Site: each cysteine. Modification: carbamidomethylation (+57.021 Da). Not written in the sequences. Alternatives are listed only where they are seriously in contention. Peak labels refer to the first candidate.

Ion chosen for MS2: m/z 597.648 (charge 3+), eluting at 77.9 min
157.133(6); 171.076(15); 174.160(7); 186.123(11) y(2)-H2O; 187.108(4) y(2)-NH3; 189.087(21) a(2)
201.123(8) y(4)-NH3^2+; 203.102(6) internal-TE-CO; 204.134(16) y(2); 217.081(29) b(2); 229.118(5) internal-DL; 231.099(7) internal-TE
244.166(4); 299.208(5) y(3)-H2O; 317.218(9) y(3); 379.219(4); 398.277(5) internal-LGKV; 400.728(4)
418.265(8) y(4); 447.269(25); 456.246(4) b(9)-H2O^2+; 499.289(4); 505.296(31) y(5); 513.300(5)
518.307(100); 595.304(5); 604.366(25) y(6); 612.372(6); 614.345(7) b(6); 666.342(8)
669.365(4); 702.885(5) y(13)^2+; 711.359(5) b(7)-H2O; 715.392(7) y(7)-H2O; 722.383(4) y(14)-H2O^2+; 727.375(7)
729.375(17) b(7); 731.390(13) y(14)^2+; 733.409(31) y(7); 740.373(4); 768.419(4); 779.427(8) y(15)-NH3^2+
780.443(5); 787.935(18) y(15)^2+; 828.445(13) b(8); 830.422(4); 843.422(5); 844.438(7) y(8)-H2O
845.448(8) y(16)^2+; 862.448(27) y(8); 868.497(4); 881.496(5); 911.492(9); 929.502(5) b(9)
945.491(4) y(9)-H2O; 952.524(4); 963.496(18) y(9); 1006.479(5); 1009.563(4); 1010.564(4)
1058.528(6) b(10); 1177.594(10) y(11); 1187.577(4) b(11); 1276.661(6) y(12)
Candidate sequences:
  TDLGKVDVTEEVSTLGK (prob. 99%)
Mods: none
Order taken from the database: G16-K17

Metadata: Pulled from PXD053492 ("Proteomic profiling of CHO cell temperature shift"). The sample originates from Cricetulus griseus. Conditions of this sample: strain: CHO-K1 (monoclonal antibody producing); material: cells; medium: SFM-II; treatment: temperature shift to 31 °C. Proteins were proteolysed with trypsin. Measured on Orbitrap Eclipse (HCD).